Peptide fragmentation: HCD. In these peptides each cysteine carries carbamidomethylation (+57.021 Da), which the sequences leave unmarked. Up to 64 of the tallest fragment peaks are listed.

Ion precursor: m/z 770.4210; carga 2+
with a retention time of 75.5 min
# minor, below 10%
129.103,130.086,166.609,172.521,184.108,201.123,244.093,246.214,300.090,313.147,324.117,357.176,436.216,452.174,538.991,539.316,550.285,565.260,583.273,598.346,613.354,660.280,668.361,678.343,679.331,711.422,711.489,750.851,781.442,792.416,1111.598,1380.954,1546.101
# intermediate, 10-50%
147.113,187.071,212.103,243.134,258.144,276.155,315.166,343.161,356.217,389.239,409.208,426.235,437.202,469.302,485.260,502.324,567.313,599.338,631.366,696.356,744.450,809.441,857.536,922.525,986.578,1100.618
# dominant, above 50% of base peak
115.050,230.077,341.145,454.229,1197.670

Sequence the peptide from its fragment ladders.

Precursor m/z 770.4210, charge 2+, neutral mass 1538.827 Da.

Start at 19.018 (water plus a proton) and follow the y series from the C-terminus:
y1 147.113: +128.095 = K
y2 276.155: +129.042 = E
y3 389.239: +113.084 = L/I
y4 502.324: +113.085 = L/I
y5 631.366: +129.042 = E
y6 744.450: +113.084 = L/I
y7 857.536: +113.086 = L/I
y8 986.578: +129.042 = E
y9 1100.618: +114.040 = N
y10 1197.670: +97.052 = P
From the last y ion to the whole peptide (MH+): 342.16 = a mass that would fit R + W

b ladder, read from the N-terminal end, beginning with a proton (1.007):
b? 115.050: +114.043 = a gap consistent with N, or G + G
b? 230.077: +115.027 = D
b? 343.161: +113.084 = L/I

These steps get as far as <gap 114.043>DLPNELLELLEK, leaving the gaps open. I and L are not distinguished.

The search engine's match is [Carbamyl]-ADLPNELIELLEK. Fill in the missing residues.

114.043: [Carbamyl]-A, 114.043 by calculation
Calculated mass 1538.819 Da; observed 1538.827 Da.

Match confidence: almost certain
What each peak is: 115.050 b1, 129.103 y1-H2O, 130.086 y1-NH3, 147.113 y1, 184.108 int(PN-CO), 212.103 int(PN), 230.077 b2, 243.134 int(EL), 244.093 int(NE), 258.144 y2-H2O, 276.155 y2, 315.166 a3, 341.145 int(PNE), 343.161 b3, 356.217 int(ELI), 357.176 int(NEL), 389.239 y3, 454.229 int(LPNE), 469.302 int(LIEL), 485.260 int(ELIE), 502.324 y4, 567.313 int(PNELI), 599.338 y10^2, 613.354 y5-H2O, 631.366 y5, 696.356 int(PNELIE), 744.450 y6, 857.536 y7, 986.578 y8, 1100.618 y9, 1197.670 y10